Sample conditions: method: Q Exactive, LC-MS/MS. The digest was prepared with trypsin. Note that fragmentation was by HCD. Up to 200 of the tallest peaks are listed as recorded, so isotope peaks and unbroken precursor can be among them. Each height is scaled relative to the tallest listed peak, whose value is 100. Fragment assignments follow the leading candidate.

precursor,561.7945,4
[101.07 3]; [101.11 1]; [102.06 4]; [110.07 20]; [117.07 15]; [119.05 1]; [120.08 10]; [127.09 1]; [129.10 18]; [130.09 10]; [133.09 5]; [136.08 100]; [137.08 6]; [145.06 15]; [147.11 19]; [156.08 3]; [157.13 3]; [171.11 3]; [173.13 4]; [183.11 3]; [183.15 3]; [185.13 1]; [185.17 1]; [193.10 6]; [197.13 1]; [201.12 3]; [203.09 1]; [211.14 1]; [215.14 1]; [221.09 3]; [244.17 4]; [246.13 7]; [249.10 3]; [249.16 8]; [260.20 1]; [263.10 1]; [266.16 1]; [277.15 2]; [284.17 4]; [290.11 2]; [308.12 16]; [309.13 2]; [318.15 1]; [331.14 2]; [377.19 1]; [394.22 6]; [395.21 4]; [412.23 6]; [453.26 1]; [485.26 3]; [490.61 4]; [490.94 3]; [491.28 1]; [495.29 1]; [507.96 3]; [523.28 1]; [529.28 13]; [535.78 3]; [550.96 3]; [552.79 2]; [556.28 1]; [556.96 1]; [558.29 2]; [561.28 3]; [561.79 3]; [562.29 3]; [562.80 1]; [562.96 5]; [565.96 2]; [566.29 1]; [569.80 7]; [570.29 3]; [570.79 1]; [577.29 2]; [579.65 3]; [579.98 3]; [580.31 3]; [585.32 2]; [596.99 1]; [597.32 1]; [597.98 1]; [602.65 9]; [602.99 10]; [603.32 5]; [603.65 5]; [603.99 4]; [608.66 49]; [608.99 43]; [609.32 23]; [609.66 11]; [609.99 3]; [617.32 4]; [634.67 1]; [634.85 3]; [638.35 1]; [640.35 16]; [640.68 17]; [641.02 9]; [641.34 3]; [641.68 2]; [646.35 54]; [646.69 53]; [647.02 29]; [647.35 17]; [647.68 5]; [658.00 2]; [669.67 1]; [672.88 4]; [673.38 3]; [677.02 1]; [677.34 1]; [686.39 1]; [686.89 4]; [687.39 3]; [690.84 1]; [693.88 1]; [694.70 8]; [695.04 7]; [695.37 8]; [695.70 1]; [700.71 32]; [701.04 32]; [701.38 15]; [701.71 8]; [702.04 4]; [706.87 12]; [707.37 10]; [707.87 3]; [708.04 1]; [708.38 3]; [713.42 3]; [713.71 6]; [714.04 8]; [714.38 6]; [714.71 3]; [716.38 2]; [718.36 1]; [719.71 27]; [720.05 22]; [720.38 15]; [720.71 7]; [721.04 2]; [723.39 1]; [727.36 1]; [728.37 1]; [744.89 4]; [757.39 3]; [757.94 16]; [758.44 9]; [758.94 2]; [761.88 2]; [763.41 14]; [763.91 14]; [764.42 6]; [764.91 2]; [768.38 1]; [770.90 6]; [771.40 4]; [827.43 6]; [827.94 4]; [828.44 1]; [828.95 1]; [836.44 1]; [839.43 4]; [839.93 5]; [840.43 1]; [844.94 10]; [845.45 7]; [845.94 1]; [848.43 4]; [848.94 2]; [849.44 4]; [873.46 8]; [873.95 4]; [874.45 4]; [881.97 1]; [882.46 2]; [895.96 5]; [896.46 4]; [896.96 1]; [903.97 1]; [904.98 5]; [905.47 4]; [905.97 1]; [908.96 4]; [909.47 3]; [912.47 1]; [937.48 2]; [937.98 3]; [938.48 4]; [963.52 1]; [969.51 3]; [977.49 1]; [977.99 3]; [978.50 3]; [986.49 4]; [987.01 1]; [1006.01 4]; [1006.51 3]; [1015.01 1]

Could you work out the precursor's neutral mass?
Subtract 1.00728 from the m/z and multiply the result by 4: 2243.149 Da.

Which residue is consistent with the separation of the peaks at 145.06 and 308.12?
The step is 163.06; tyrosine (Y) has residue mass 163.06 and matches it.

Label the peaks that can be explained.
101.07 Q immonium | 101.11 K immonium | 102.06 E immonium | 110.07 H immonium | 117.07 a2 | 129.10 y1-H2O | 130.09 y1-NH3 | 136.08 Y immonium | 137.08 Y immonium 13C | 145.06 b2 | 147.11 y1 | 173.13 internal LS-CO | 183.11 internal LS-H2O | 183.15 internal IP-CO | 193.10 internal GY-CO | 201.12 internal LS | 211.14 internal IP | 221.09 internal GY | 249.16 internal YL-CO | 266.16 y2-H2O | 277.15 internal YL | 284.17 y2 | 290.11 b3-H2O | 308.12 b3 | 309.13 b3 13C | 394.22 y3-H2O | 395.21 y3-NH3 | 412.23 y3 | 569.80 y9^2 | 579.65 y14^3 | 579.98 y14^3 13C | 580.31 y14^3 13C2 | 608.66 y15^3 | 608.99 y15^3 13C | 609.32 y15^3 13C2 | 609.66 y15^3 13C3 | 646.35 y16^3 | 646.69 y16^3 13C | 647.02 y16^3 13C2 | 647.35 y16^3 13C3 | 700.71 y17^3 | 701.04 y17^3 13C | 701.38 y17^3 13C2 | 701.71 y17^3 13C3 | 719.71 y18^3 | 720.05 y18^3 13C | 720.38 y18^3 13C2 | 720.71 y18^3 13C3 | 727.36 internal PQRVMD | 903.97 y15-NH3^2

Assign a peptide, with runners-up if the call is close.
SGYLSSERLIPQRVMDQHK
Conf.: secure